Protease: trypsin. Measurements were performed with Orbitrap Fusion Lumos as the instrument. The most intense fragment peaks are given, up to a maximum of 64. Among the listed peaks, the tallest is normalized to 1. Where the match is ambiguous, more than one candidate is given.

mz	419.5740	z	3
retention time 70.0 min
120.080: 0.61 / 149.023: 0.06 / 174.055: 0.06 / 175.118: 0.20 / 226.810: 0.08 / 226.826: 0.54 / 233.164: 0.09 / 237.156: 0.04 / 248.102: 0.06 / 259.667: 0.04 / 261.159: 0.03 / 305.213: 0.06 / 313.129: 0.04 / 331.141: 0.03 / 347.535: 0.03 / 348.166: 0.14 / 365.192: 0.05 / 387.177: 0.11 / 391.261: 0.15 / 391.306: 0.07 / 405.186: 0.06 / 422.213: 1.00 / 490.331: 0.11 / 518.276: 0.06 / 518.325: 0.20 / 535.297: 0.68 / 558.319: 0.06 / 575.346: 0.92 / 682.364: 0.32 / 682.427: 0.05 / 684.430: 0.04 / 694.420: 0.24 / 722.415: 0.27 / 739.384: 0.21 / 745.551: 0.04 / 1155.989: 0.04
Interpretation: [+304.2071]-NVGFIGW[+3.9949]R
Match probability: 0.90
Modified residues: a TMTpro tag on the N-terminus and oxidation to kynurenine on W7
Explained intensity: 81%
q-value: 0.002
Residues whose order the peaks leave open: N1-V2
Labelled peaks: y1 +R = 175.118, y2 +W[+3.9949] = 365.192, y3 +G = 422.213, y4 +I = 535.297, y5 +F = 682.364, y6 +G = 739.384, b2 +[+304.2071]-NV = 518.325, b3 +G = 575.346, b4 +F = 722.415, y2-NH3 = 348.166, y3-NH3 = 405.186, y4-NH3 = 518.276, b3-NH3 = 558.319, a1 = 391.261, a2 = 490.331, a4 = 694.420, int. FI-CO = 233.164, int. GW[+3.9949] = 248.102, int. FI = 261.159, immonium F = 120.080, whole tag = 305.213